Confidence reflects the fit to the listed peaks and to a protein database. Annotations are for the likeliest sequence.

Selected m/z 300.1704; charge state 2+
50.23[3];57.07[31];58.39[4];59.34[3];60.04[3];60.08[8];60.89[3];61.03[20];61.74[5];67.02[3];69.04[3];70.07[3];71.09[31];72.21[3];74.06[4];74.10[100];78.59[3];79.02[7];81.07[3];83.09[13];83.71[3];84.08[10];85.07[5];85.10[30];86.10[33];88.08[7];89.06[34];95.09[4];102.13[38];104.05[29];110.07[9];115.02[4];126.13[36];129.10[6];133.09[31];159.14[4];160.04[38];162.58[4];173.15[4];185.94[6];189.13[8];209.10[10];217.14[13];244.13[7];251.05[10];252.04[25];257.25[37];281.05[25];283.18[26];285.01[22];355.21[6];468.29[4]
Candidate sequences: not identified
Observed mass: 598.326 Da

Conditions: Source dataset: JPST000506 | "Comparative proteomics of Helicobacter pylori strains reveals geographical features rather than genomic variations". The sample: organism: Helicobacter pylori. Peptides were generated by digestion with trypsin.